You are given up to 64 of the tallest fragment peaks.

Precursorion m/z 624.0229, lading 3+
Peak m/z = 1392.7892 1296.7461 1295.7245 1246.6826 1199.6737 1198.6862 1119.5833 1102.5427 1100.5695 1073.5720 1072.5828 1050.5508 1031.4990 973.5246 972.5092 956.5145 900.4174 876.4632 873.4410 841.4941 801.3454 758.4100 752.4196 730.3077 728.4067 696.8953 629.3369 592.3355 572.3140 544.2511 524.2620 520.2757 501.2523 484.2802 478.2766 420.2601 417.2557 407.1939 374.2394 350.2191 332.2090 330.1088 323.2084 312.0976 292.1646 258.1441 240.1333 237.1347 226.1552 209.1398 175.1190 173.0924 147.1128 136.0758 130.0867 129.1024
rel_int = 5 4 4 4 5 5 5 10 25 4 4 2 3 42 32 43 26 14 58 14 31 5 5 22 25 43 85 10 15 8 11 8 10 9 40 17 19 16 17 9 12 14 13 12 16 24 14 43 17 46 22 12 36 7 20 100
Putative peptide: HVLQPPPKPTQPTSSKK
Reliability: 99%
Calculated mass: 1869.0472 Da; Bonds covered: 7 of 16; Protein match: Integrator complex subunit 9 (Ints9, Q8K114); Location: 551-567; Neutral mass: 1869.047 Da
Interpreted peaks: {"129.1024": "y1-H2O", "130.0867": "y1-NH3", "147.1128": "y1", "209.1398": "a2", "237.1347": "b2", "292.1646": "int(PPP)", "323.2084": "int(PPK)", "332.2090": "b3-H2O", "350.2191": "b3", "420.2601": "int(PPPK)", "478.2766": "b4", "696.8953": "y13²⁺", "752.4196": "b7-NH3", "758.4100": "y7-NH3", "956.5145": "y9-NH3", "973.5246": "y9", "1198.6862": "y11", "1295.7245": "y12", "1392.7892": "y13"}

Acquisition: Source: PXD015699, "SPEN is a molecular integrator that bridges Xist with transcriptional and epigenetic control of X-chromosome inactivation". The sample derives from Mus musculus. Sample conditions: material: nuclear extract; extract: GFP-trap immunoprecipitate. Proteins were cut into peptides with trypsin. Spectra from Q Exactive HF-X, fragmentation method HCD.